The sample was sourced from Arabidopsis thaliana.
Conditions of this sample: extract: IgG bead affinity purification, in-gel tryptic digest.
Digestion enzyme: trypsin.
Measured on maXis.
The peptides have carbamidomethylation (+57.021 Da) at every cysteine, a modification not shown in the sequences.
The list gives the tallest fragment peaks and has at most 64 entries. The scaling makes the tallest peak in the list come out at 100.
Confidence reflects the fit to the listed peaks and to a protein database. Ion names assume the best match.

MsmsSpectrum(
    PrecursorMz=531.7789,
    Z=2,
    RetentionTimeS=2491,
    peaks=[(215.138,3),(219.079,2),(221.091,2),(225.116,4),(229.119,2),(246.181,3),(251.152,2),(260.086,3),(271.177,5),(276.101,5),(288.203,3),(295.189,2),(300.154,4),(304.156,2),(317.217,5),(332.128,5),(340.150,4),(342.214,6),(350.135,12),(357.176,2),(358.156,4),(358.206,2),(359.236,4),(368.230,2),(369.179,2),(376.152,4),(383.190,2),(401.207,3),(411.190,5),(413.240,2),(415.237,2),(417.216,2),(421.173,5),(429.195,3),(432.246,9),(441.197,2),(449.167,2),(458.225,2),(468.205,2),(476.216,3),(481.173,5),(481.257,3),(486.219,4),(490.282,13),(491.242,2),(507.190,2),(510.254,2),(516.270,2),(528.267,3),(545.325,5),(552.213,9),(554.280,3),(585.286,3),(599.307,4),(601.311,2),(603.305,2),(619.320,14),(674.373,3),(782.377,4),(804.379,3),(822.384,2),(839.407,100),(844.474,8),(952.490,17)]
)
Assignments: [(246.181, "y(2) +VK"), (317.217, "y(3) +A"), (432.246, "y(4) +D"), (545.325, "y(5) +L"), (674.373, "y(6) +E"), (844.474, "y(8) +GL"), (219.079, "b(2) +SM"), (276.101, "b(3) +G")]
Call: SMGLELDAVK
Certainty: fairly high
Modifications: none
Chemical formula: C45H79N11O16S
Monoisotopic mass: 1061.5427 Da
Precursor mass error: +0.5 ppm
Intensity explained: 11%
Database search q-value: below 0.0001
Order not shown by the fragments: S1-M2, V9-K10